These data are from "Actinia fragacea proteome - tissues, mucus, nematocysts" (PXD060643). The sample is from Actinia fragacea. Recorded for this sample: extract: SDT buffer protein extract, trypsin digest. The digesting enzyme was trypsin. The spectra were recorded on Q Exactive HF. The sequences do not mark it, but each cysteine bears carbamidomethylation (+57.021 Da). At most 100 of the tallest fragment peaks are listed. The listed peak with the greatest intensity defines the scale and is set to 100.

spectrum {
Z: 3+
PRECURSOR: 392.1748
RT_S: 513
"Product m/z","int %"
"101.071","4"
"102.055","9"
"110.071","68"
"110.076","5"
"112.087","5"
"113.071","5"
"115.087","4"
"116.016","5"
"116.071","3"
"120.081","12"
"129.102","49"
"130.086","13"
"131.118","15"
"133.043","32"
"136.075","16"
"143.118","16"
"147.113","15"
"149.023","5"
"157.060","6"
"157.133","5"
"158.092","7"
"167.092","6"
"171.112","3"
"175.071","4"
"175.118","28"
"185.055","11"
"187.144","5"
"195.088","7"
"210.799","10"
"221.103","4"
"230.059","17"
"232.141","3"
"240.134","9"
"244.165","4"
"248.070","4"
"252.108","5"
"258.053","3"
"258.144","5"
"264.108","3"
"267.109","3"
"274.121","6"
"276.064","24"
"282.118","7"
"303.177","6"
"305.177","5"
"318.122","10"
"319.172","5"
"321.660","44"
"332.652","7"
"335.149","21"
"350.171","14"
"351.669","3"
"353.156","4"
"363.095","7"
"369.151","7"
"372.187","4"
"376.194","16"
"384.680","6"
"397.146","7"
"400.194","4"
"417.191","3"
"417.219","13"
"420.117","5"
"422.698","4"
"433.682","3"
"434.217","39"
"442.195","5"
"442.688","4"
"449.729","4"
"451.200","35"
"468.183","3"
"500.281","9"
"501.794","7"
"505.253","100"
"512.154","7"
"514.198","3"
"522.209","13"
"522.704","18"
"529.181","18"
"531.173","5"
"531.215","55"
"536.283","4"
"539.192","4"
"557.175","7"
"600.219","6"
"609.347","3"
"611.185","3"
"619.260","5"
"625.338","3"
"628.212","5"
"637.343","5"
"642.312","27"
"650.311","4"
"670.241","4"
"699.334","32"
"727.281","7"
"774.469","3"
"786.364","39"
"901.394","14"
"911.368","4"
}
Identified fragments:
y1 +R	175.118
y2 +C	335.149
y3 +V	434.217
y4 +A	505.253
y5 +H	642.312
y5^2+	321.660
y6 +G	699.334
y6^2+	350.171
y7 +S	786.364
y8 +D	901.394
y8^2+	451.200
y9^2+ +C	531.215
b2 +IC	274.121
y1-NH3	158.092
y2-NH3	318.122
y3-NH3	417.191
y7-H2O^2+	384.680
y8-H2O^2+	442.195
y8-NH3^2+	442.688
y9-H2O^2+	522.209
y9-NH3^2+	522.704
internal AV-CO	143.118
internal GH-CO	167.092
internal AV	171.112
internal GH	195.088
internal CD-CO	248.070
internal SGH-H2O	264.108
internal CD	276.064
internal SGH	282.118
internal SGHA	353.156
internal CDS	363.095
internal DSGH	397.146
internal CDSG	420.117
immonium H	110.071
immonium R-NH3	112.087
immonium C(cam)	133.043
Likeliest peptide: ICDSGHAVCR, high
Molecular formula: C45H75N17O16S2
Theoretical neutral mass: 1173.5019 Da
Matched intensity: 61%
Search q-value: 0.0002
Precursor neutral mass: 1173.503 Da
Stretches of unproven order: none